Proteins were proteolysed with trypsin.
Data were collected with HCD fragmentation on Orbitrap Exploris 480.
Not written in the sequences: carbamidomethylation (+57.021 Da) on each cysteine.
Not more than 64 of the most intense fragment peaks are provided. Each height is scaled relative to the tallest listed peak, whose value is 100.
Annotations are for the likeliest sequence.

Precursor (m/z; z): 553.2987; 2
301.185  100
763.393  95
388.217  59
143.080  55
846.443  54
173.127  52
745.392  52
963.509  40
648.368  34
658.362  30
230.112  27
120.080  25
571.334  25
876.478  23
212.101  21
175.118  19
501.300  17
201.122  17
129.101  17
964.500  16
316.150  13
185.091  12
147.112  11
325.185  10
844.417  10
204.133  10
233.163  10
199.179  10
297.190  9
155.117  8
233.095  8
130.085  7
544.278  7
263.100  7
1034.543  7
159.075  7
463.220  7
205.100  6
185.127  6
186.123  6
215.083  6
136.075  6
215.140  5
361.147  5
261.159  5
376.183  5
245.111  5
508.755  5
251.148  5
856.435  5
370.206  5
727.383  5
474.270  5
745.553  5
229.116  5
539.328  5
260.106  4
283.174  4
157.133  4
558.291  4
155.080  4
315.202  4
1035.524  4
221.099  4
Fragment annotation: no ion series assigned
Assignment: none found
Measured neutral mass: 1104.583 Da